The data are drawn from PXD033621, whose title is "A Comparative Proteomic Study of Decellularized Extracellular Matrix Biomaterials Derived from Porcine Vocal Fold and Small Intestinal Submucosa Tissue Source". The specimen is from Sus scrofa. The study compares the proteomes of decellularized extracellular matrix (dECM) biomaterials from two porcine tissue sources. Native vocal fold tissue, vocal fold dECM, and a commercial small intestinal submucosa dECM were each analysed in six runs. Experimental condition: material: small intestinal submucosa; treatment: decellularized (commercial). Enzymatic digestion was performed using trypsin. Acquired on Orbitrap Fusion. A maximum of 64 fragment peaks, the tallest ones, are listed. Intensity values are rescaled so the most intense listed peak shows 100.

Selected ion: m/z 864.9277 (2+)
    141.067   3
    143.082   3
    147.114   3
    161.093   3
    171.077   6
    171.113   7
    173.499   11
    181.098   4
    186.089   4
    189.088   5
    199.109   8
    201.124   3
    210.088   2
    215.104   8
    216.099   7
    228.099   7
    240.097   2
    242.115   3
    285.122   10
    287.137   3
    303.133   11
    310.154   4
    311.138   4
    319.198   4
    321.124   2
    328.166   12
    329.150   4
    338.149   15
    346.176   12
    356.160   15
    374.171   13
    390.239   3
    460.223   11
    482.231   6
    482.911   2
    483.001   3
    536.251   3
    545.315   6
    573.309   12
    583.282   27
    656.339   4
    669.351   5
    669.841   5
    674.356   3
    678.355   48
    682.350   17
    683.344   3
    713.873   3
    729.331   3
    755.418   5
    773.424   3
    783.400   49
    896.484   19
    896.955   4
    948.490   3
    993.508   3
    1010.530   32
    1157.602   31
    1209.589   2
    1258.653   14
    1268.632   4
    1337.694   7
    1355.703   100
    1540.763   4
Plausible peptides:
1. STGGAPTFNITVTM(diox)TAK (high, 90%)
Mods: dioxidation on M14 | Formula: C73H121N19O27S | Theoretical neutral mass: 1727.8400 Da | Intensity explained: 80% | Backbone bonds with an ion: 13 of 16 | Precursor neutral mass: 1727.841 Da
Assigned peaks:
y1	147.114
a2	161.093
b2-H2O	171.077
internal PT-CO	171.113
internal PT-H2O	181.098
internal GGA	186.089
b2	189.088
internal PT	199.109
y2-NH3	201.124
internal TGG	216.099
b3-H2O	228.099
b4-H2O	285.122
internal TGGA	287.137
b4	303.133
y3	319.198
a5	346.176
b5-H2O	356.160
b5	374.171
internal PTFN	460.223
y4	482.231
internal PTFNI	573.309
y5	583.282
y12-H2O++	669.351
y12-NH3++	669.841
internal PTFNIT	674.356
y12++	678.355
y6	682.350
y13++	713.873
y7	783.400
y8	896.484
y9-NH3	993.508
y9	1010.530
y10	1157.602
y11	1258.653
y12-H2O	1337.694
y12	1355.703